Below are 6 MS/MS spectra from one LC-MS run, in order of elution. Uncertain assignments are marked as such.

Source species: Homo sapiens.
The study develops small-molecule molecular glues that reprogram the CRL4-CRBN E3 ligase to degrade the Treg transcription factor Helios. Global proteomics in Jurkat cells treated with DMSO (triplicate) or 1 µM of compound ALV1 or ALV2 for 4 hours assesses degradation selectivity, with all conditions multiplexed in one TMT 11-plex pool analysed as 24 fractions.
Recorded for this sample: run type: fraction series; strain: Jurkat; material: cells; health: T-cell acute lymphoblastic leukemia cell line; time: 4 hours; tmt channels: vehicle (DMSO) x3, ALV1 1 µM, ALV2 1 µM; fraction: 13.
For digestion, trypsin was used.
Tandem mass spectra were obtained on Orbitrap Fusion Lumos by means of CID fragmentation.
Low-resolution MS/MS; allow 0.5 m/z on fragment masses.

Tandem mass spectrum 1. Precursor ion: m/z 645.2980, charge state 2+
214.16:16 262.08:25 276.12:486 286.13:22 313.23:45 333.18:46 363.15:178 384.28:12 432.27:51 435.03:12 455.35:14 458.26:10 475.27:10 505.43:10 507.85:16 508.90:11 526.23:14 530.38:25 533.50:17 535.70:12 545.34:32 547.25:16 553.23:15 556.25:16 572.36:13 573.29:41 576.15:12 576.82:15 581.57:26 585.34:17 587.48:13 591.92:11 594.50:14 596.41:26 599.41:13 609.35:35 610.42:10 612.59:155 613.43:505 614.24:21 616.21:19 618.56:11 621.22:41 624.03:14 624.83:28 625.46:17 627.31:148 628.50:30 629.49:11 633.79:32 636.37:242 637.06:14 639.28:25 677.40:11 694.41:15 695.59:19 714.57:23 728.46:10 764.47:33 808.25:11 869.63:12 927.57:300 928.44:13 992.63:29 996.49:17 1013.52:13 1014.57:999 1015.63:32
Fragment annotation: 276.12 is y2, 363.15 is y3, 613.43 is y5, 764.47 is b6, 927.57 is b7, 1014.57 is b8, 636.37 is precursor-H2O²⁺, 614.24 is y5 M+1, 928.44 is b7 M+1, 1015.63 is b8 M+1
Shortlist:
1) (+229.16)-SASTTSYSPC(+57.02)	0.99
Mods: a TMT 6/10/11-plex tag on the N-terminus and carbamidomethylation on C10
Share of listed intensity explained: 67%
Protein match: Isoform 2 of REST corepressor 3 (RCOR3, Q9P2K3-2)
Location: 427-436
Organism: Homo sapiens
Order not shown by the fragments: S1-T5, P9-C10

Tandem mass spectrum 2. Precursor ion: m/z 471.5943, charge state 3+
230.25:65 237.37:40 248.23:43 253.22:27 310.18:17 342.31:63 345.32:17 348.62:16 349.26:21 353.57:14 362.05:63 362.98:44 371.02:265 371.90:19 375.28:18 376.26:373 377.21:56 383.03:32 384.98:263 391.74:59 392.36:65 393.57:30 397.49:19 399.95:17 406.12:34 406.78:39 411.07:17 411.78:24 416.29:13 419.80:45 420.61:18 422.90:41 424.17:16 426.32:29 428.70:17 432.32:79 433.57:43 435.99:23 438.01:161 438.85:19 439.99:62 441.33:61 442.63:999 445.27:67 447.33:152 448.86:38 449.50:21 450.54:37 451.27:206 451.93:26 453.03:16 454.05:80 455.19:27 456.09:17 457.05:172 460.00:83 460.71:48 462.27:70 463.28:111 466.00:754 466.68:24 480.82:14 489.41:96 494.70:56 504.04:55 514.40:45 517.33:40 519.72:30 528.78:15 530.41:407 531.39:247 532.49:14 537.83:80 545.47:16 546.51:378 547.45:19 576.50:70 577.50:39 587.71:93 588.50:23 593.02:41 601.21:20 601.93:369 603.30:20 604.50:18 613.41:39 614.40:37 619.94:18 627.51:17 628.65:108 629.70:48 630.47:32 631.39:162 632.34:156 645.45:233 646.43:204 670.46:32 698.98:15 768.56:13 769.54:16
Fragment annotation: 376.26 is y1, 530.41 is y3, 645.45 is y4, 391.74 is y5²⁺, 631.39 is b4, 384.98 is b5²⁺, 442.63 is y6²⁺ or b6²⁺, 466.00 is precursor-H2O³⁺, 377.21 is y1 M+1
Shortlist:
1) (+229.16)-WGGTHDGPK(+229.16)	0.98
Mods: a TMT 6/10/11-plex tag on the N-terminus and a TMT 6/10/11-plex tag on K9
Share of listed intensity explained: 38%
Protein match: Kinesin-like protein KIF18B (KIF18B, Q86Y91)
Location: 54-62
Organism: Homo sapiens
Order not shown by the fragments: W1-T4, G7-P8

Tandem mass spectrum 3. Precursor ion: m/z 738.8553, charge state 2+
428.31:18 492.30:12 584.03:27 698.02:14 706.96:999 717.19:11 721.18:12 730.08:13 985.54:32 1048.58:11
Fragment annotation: 985.54 is y8, 492.30 is b2
Shortlist:
1) (+229.16)-M(+15.99)DVTSC(+57.02)ISYR	0.60
2) something unlisted	0.40

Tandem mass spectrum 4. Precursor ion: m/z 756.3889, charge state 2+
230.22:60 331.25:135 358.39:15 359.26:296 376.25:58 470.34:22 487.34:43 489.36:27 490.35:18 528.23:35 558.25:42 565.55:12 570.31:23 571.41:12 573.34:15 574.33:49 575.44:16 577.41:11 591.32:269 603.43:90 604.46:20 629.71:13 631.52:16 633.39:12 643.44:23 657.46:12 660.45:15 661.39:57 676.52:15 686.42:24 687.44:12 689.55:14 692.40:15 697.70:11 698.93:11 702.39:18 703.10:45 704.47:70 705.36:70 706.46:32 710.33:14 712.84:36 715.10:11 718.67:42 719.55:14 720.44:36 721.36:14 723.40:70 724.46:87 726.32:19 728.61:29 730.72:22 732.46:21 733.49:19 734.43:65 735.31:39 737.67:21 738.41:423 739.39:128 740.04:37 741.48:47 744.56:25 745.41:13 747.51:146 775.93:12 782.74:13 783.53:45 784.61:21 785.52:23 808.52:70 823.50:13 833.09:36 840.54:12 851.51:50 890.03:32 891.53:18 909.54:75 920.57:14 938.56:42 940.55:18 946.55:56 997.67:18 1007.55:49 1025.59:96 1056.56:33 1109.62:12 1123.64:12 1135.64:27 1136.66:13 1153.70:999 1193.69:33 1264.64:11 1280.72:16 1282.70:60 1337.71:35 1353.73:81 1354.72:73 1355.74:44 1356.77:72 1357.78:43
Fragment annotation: 487.34 is y5, 574.33 is y6, 661.39 is y7, 808.52 is y8, 909.54 is y9, 1056.56 is y10, 1153.70 is y11, 359.26 is b1, 603.43 is b3, 704.47 is b4, 851.51 is b5, 938.56 is b6, 1025.59 is b7, 1193.69 is b9, 1337.71 is b11, 470.34 is y5-NH3, 643.44 is y7-H2O, 1135.64 is y11-H2O, 686.42 is b4-H2O, 1007.55 is b7-H2O, 331.25 is a1, 747.51 is precursor-H2O²⁺, 604.46 is b3 M+1, 687.44 is b4-H2O M+1
Shortlist:
1) (+229.16)-EPFTFSSPASGR	0.99
Mods: a TMT 6/10/11-plex tag on the N-terminus
Share of listed intensity explained: 46%
Protein match: Transcription initiation factor TFIID subunit 2 (TAF2, Q6P1X5)
Location: 1179-1190
Organism: Homo sapiens
Order not shown by the fragments: P8-A9, S10-G11

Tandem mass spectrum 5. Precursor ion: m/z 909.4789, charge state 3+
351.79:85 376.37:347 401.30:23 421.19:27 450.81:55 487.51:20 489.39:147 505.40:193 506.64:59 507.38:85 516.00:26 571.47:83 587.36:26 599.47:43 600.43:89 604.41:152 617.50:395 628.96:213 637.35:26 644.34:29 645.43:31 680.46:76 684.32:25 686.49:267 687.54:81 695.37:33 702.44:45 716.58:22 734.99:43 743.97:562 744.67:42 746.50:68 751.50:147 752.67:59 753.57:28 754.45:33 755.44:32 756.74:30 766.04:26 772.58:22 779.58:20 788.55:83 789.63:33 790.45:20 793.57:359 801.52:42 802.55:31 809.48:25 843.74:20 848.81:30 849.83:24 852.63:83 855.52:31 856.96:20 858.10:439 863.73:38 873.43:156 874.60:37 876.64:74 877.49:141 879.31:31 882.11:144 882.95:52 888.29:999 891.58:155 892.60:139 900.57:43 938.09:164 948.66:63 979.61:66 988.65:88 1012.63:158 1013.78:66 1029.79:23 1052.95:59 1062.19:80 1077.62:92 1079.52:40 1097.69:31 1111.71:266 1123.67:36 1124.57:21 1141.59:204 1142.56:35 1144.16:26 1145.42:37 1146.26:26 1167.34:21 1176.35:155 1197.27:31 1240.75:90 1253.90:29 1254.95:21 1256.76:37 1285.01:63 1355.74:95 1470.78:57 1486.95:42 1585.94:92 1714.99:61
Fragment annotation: 376.37 is y1, 505.40 is y2, 604.41 is y3, 751.50 is y4, 852.63 is y5, 1012.63 is y6, 1141.59 is y7, 1240.75 is y8, 1355.74 is y9, 1470.78 is y10, 702.44 is b2, 351.79 is b2²⁺, 801.52 is b3, 401.30 is b3²⁺, 900.57 is b4, 507.38 is b5²⁺, 1256.76 is b7, 628.96 is b7²⁺, 686.49 is b8²⁺, 1486.95 is b9, 743.97 is b9²⁺, 1585.94 is b10, 1714.99 is b11, 858.10 is b11²⁺, 938.09 is b12²⁺, 988.65 is b13²⁺, 1111.71 is b15²⁺, 1176.35 is b16²⁺, 571.47 is b6²⁺ or y7²⁺, 793.57 is y11²⁺ or b10²⁺, 752.67 is y4 M+1, 1142.56 is y7 M+1
Shortlist:
1) (+229.16)-K(+229.16)DVVIQDDDVEC(+57.02)TM(+15.99)VEK(+229.16)	0.99
Mods: a TMT 6/10/11-plex tag on the N-terminus, a TMT 6/10/11-plex tag on K1, carbamidomethylation on C12, oxidation on M14 and a TMT 6/10/11-plex tag on K17
Share of listed intensity explained: 51%
Order not shown by the fragments: K1-D2, Q6-D7

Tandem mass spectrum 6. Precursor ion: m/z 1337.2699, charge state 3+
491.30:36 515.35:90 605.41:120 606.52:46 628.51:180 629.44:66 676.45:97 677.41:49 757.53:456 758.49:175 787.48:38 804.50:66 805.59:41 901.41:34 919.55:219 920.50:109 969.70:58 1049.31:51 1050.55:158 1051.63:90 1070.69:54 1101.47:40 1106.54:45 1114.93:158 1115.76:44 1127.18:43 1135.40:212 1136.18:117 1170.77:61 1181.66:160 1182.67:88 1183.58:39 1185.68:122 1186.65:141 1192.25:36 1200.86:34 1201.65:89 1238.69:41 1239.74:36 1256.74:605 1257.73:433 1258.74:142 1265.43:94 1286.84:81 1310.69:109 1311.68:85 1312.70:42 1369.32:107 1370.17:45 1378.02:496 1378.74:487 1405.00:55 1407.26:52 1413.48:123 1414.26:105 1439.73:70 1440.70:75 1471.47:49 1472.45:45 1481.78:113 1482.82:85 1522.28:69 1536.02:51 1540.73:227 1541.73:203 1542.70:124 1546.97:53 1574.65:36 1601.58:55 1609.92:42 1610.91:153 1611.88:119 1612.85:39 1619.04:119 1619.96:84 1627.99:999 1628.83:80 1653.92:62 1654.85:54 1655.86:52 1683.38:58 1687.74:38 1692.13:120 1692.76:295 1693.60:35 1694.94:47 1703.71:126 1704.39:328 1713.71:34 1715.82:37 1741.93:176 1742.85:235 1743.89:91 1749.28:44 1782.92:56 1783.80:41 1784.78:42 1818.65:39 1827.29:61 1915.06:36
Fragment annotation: 491.30 is y2, 605.41 is y3, 676.45 is y4, 804.50 is y5, 919.55 is y6, 1050.55 is y7, 1181.66 is y8, 1310.69 is y9, 1439.73 is y10, 1540.73 is y11, 1653.92 is y12, 1782.92 is y13, 1049.31 is y16²⁺, 1106.54 is y17²⁺, 1135.40 is y18²⁺, 1200.86 is y19²⁺, 1265.43 is y20²⁺, 1378.02 is y22²⁺, 1413.48 is y23²⁺, 1692.13 is y28²⁺, 515.35 is b3, 628.51 is b4, 757.53 is b5, 969.70 is b7, 1070.69 is b8, 1185.68 is b9, 1256.74 is b10, 1481.78 is b12, 1610.91 is b13, 1741.93 is b14, 1114.93 is b19²⁺, 1703.71 is b29²⁺, 787.48 is y5-NH3, 1238.69 is b10-H2O, 606.52 is y3 M+1, 629.44 is b4 M+1, 677.41 is y4 M+1, 758.49 is b5 M+1, 805.59 is y5 M+1, 920.50 is y6 M+1, 1051.63 is y7 M+1, 1182.67 is y8 M+1, 1239.74 is b10-H2O M+1, 1257.73 is b10 M+1, 1311.68 is y9 M+1, 1440.70 is y10 M+1, 1482.82 is b12 M+1, 1541.73 is y11 M+1, 1611.88 is b13 M+1, 1654.85 is y12 M+1, 1742.85 is b14 M+1, 1783.80 is y13 M+1
Shortlist:
1) (+229.16)-EGVIEPDTDAPQEMGDENAEITEEMMDQANDK(+229.16)	0.99
Mods: a TMT 6/10/11-plex tag on the N-terminus and a TMT 6/10/11-plex tag on K32
Share of listed intensity explained: 59%
Protein match: Hsc70-interacting protein (ST13, P50502)
Location: 86-117
Organism: Homo sapiens
Order not shown by the fragments: E1-V3, P6-D7, P11-Q12, E17-A19, D31-K32